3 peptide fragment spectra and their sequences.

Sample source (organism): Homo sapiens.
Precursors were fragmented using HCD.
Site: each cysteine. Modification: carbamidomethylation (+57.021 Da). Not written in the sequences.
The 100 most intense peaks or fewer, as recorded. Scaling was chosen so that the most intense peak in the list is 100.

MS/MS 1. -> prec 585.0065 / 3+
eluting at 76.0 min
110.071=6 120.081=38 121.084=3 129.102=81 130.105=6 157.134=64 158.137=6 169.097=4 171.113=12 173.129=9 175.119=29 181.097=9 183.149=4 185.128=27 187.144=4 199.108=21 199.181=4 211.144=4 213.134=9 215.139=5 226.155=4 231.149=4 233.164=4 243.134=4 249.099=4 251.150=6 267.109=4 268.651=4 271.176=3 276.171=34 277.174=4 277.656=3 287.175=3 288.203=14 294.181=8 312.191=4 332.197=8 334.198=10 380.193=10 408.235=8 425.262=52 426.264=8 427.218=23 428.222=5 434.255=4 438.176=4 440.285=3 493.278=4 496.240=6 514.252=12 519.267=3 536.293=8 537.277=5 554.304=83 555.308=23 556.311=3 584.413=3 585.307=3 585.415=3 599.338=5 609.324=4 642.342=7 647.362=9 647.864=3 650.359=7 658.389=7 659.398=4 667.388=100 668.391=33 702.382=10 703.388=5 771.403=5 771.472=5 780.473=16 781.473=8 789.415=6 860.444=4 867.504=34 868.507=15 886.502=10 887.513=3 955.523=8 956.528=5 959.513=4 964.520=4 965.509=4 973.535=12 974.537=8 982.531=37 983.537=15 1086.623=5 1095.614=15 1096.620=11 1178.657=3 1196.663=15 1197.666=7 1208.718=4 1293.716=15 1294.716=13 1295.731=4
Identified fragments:
immonium H	110.07
immonium F	120.08
immonium F M+1	121.08
a2	157.13
a2 M+1	158.14
PT-CO internal	171.11
y1	175.12
PT-H2O internal	181.10
b2	185.13
TI-CO internal	187.14
PT internal	199.11
y3^2+	213.13
TI internal	215.14
KP internal	226.16
IE internal	243.13
EH-H2O internal	249.10
HL internal	251.15
EH internal	267.11
y4-H2O^2+	268.65
y2-NH3	271.18
FK internal	276.17
FK internal M+1	277.17
y4^2+	277.66
y2	288.20
PTI-H2O internal	294.18
PTI internal	312.19
b3	332.20
y5^2+	334.20
IEH internal	380.19
y3-NH3	408.24
y3	425.26
y3 M+1	426.26
PTID internal	427.22
PTID internal M+1	428.22
y7^2+	434.26
KPTI internal	440.29
IIEH internal	493.28
PTIDS internal	514.25
y4-H2O	536.29
y4-NH3	537.28
y4	554.30
y4 M+1	555.31
y4 M+2	556.31
y11^2+	647.36
y11^2+ M+1	647.86
y5-NH3	650.36
b6	658.39
b6 M+1	659.40
y5	667.39
y5 M+1	668.39
b7	771.47
y6	780.47
y6 M+1	781.47
y7	867.50
y7 M+1	868.51
b8	886.50
b8 M+1	887.51
b9-H2O	955.52
b9-H2O M+1	956.53
y8-H2O	964.52
y8-NH3	965.51
b9	973.54
b9 M+1	974.54
y8	982.53
y8 M+1	983.54
b10	1086.62
y9	1095.61
y9 M+1	1096.62
y10-H2O	1178.66
y10	1196.66
y10 M+1	1197.67
y11	1293.72
y11 M+1	1294.72
Possible sequences:
1. ALFKPTIDSIIEHLR (confidence 0.99)

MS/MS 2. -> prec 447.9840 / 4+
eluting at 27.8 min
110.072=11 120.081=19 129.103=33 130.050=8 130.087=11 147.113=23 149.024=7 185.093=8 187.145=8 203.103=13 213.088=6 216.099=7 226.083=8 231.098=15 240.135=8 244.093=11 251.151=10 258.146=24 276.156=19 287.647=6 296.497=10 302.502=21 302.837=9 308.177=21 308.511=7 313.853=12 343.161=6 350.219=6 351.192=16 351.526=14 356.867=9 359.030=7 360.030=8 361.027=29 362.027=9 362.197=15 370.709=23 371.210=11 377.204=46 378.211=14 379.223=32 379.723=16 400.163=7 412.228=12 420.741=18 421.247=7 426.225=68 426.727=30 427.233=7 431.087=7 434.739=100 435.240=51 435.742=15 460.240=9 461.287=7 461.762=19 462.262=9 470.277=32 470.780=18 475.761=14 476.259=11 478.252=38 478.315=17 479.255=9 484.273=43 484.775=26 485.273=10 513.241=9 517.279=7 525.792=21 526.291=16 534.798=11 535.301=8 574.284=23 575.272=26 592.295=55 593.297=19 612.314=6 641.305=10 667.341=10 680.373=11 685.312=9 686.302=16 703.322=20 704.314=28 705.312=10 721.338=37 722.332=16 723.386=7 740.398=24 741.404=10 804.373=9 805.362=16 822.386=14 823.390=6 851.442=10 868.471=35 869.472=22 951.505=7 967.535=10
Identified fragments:
immonium H	110.07
immonium F	120.08
y1-H2O	129.10
y1-NH3	130.09
y1	147.11
TT-H2O internal	185.09
TT internal	203.10
TE-H2O internal	213.09
NT internal	216.10
TE internal	231.10
DQ internal	244.09
LH internal	251.15
y2-H2O	258.15
y2	276.16
y5-H2O^2+	287.65
DQV internal	343.16
VLH internal	350.22
b9^3+	356.87
b6-NH3^2+	362.20
b6^2+	370.71
b6^2+ M+1	371.21
y3	377.20
y3 M+1	378.21
HFD internal	400.16
b7-NH3^2+	426.23
b7-NH3^2+ M+1	426.73
b7-NH3^2+ M+2	427.23
b7^2+	434.74
b7^2+ M+1	435.24
b7^2+ M+2	435.74
y4-H2O	460.24
b4-NH3	461.29
b8-NH3^2+	475.76
b8-NH3^2+ M+1	476.26
y4	478.25
b4	478.32
y4 M+1	479.26
b8^2+	484.27
b8^2+ M+1	484.78
b8^2+ M+2	485.27
b9-H2O^2+	525.79
b9-H2O^2+ M+1	526.29
b9^2+	534.80
b9^2+ M+1	535.30
y5-H2O	574.28
y5-NH3	575.27
y5	592.30
y5 M+1	593.30
y6-H2O	703.32
y6-NH3	704.31
y6-NH3 M+1	705.31
y6	721.34
b6-NH3	723.39
y7-H2O	804.37
y7-NH3	805.36
y7	822.39
y7 M+1	823.39
b7-NH3	851.44
b7	868.47
b7 M+1	869.47
b8	967.54
Possible sequences:
1. KVLHFDQVTENTTEK (confidence 0.99)

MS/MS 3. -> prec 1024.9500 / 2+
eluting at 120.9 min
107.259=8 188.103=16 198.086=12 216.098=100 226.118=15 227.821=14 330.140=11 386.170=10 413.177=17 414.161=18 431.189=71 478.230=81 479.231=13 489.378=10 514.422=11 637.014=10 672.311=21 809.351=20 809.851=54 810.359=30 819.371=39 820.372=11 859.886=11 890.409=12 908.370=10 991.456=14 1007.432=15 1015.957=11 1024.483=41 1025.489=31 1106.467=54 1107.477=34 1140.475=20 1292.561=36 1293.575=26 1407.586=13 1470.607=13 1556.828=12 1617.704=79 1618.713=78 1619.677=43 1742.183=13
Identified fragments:
a2	188.10
b2-H2O	198.09
b2	216.10
PQ internal	226.12
b3	330.14
b4-H2O	413.18
b4-NH3	414.16
b4	431.19
y4	478.23
y4 M+1	479.23
y6	672.31
y14^2+	809.35
y14^2+ M+1	809.85
y14^2+ M+2	810.36
y7	819.37
y7 M+1	820.37
y15^2+	859.89
y8	890.41
y16-NH3^2+	908.37
y9	991.46
y10	1106.47
y10 M+1	1107.48
b10-H2O	1140.48
y11	1292.56
y11 M+1	1293.58
y14	1617.70
y14 M+1	1618.71
Possible sequences:
1. NTNTPNNWDTAFGHPQAY picked at isotope +1 (confidence 0.90)